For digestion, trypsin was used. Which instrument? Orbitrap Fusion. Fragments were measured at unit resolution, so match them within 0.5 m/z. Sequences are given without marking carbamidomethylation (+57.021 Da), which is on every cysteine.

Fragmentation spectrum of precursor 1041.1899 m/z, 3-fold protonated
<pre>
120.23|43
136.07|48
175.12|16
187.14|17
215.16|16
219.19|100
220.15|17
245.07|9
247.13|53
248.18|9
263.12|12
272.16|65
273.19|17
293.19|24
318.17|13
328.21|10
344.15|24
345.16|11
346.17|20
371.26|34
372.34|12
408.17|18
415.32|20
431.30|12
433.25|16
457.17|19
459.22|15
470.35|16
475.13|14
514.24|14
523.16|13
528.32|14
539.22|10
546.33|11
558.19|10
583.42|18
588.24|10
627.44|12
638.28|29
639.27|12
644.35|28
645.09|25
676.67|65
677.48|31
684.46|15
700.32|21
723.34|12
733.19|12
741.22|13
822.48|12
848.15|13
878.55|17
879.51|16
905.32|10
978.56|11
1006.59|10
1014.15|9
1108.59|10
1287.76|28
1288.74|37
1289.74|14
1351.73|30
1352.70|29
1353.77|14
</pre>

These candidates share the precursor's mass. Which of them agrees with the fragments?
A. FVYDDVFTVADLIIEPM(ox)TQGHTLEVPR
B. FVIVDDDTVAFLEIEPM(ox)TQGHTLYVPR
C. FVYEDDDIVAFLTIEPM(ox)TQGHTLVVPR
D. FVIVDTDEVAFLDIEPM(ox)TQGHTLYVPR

C.

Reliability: near certain
Fragment ions:
- 175.12: y1
- 272.16: y2
- 371.26: y3
- 470.35: y4
- 583.42: y5
- 684.46: y6
- 878.55: y8
- 1006.59: y9
- 1351.73: y12
- 848.15: y15^2
- 247.13: b2
- 539.22: b4
- 219.19: a2
- 120.23: imm F
- 136.07: imm Y
- 372.34: y3 iso1
- 1352.70: y12 iso1